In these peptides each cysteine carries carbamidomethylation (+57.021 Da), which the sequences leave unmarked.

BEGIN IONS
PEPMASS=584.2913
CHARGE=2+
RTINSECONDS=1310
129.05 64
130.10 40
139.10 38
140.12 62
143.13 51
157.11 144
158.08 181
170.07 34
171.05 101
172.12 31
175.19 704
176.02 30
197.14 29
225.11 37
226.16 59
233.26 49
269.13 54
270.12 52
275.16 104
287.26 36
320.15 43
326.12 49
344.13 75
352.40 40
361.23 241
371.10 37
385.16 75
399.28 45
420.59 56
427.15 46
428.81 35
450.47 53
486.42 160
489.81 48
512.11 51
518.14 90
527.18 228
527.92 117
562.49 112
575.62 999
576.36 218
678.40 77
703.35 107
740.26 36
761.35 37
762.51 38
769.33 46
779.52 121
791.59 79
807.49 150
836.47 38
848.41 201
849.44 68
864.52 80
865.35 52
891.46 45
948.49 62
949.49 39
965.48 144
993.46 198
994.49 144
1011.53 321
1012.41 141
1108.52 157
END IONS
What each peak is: y1 +R 175.19; y3 +GE 361.23; y7 791.59; y8 +G 848.41; y9 +Y 1011.53; b2 +RY 320.15; b6 678.40; b7 +E 807.49; b8 +G 864.52; b9 +E 993.46; y1-H2O 157.11; y1-NH3 158.08; y3-NH3 344.13; a8 836.47; p-H2O(2+) 575.62; y8 M+1 849.44; b8 M+1 865.35; y9 M+1 1012.41
Top candidate: RYGTLSEGER
Reliability: 0.99
Elemental formula: C48H78N16O18
Error: +0.0 ppm
Bond coverage: 7 of 9
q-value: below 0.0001
Protein match: ABC-type molybdenum transport system, ATPase component (MSMEG_1046, A0QRA5)
Protein's organism: Mycolicibacterium smegmatis
Observed mass: 1166.568 Da

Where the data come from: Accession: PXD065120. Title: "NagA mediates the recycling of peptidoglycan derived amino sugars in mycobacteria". The sample material stems from Mycolicibacterium smegmatis. Sample conditions: material: whole cells; medium: Middlebrook 7H9; time: mid-exponential phase (OD600 0.8); genotype: wild type. The protein sample was treated with trypsin for digestion. Spectrometer: Orbitrap Fusion. Expect fragment mass errors of up to 0.5 m/z.